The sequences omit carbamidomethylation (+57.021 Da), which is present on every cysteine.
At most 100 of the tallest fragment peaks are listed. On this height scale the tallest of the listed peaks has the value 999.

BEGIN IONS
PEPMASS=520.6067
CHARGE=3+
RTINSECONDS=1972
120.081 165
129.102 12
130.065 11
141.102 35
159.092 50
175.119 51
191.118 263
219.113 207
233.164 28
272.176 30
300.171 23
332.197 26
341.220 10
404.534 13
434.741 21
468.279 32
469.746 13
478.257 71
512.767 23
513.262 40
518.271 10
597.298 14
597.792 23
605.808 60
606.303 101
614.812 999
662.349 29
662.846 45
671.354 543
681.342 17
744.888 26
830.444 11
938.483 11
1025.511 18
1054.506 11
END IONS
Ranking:
1) AFIWSSGLTEHRR [99%]
Modifications: none; Formula: C70H106N22O19; Mass error: -1.4 ppm; Share of listed intensity explained: 91%
Labelled peaks: [(175.119, "y1"), (468.279, "y3"), (434.741, "y7++"), (478.257, "y8++"), (614.812, "y10++"), (671.354, "y11++"), (744.888, "y12++"), (219.113, "b2"), (332.197, "b3"), (518.271, "b4"), (681.342, "y5-NH3"), (938.483, "y8-NH3"), (469.746, "y8-NH3++"), (1025.511, "y9-NH3"), (512.767, "y9-H2O++"), (513.262, "y9-NH3++"), (605.808, "y10-H2O++"), (662.349, "y11-H2O++"), (662.846, "y11-NH3++"), (191.118, "a2"), (272.176, "int. IW-CO"), (300.171, "int. IW"), (120.081, "immonium F"), (159.092, "immonium W")]

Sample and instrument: The sample: run type: standard. Peptides were fragmented with HCD. No biological sample was used; the peptides were synthesised.